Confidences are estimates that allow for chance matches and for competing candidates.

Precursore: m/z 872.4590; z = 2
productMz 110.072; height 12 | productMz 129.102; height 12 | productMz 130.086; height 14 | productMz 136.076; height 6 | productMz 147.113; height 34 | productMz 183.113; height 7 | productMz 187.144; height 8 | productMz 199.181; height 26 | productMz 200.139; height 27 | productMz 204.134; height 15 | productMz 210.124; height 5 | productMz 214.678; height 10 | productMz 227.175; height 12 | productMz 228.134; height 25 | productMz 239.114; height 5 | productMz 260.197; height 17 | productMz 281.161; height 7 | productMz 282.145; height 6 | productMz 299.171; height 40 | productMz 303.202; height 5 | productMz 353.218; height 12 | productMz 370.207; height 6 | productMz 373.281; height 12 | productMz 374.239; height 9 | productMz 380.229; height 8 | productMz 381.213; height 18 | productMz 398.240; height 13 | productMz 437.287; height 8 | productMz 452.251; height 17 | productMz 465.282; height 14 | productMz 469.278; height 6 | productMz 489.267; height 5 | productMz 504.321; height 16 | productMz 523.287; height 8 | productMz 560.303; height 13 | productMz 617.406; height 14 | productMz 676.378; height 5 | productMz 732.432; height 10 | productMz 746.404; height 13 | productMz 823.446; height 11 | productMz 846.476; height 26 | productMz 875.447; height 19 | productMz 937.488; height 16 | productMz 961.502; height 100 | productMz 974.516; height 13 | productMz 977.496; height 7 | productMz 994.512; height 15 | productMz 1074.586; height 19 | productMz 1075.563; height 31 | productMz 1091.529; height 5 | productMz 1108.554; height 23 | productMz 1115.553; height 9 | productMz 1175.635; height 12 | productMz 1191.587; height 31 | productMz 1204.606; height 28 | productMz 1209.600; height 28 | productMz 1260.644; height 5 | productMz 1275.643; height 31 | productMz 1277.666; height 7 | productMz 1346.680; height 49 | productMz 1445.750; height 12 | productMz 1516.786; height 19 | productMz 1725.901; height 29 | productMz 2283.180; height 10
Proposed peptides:
1) QVAVAAETVESVADAVGK (confidence 0.99)
Modified residues: none
Elemental formula: C74H126N20O28
Calculated mass: 1742.9050 Da
Matched intensity: 48%
Bonds covered: 15 of 17
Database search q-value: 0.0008
Protein match: Uncharacterized protein LOC104238739 (LOC104238739, A0A1U7XHH9)
Protein positions: 107-124
Stretches of unproven order: Q1-V2, S11-V12
Assignments:
129.10: y1-H2O
130.09: y1-NH3
147.11: y1
200.14: a2
204.13: y2
210.12: b2-H2O
228.13: b2
281.16: b3-H2O
282.15: b3-NH3
299.17: b3
303.20: y3
374.24: y4
380.23: b4-H2O
381.21: b4-NH3
398.24: b4
452.25: b5-NH3
469.28: b5
489.27: y5
523.29: b6-NH3
560.30: y6
746.40: y8
875.45: y9
974.52: y10
1075.56: y11
1204.61: y12
1275.64: y13
1346.68: y14
1445.75: y15
1516.79: y16

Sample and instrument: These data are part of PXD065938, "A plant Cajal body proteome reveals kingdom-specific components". Taxonomy: Nicotiana benthamiana. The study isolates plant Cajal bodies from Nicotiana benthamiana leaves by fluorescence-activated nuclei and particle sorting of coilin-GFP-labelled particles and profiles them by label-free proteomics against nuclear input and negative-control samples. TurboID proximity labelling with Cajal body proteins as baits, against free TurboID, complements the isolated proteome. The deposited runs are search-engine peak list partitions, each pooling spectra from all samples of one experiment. Sample conditions: material: leaf; extract: streptavidin-enriched biotinylated proteins; treatment: biotin labelling; method: Q Exactive HF, top7; pooled peak list. Proteolysis was carried out with trypsin. These are deconvoluted peaks, so an ion of higher charge, the precursor included, can appear at its 1+ m/z.